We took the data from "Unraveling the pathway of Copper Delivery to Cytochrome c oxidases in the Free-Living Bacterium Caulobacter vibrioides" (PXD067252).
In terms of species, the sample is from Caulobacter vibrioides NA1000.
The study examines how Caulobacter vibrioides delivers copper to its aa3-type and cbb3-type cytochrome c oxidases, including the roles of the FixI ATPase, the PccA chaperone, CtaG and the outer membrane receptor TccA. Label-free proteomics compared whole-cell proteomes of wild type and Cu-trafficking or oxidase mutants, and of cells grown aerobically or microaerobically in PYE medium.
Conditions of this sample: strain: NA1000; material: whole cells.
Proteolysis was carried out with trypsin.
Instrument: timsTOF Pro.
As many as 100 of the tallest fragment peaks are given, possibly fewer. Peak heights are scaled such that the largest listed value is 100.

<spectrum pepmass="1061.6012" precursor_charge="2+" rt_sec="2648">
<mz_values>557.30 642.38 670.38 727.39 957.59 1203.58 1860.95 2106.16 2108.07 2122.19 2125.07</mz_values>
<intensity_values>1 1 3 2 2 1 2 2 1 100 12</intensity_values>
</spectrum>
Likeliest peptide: KVEAELGPIDILVNNAGITR (uncertain)
Fragment assignments:
b5: 557.30
b6: 670.38
b7: 727.39
a6: 642.38
precursor: 2122.19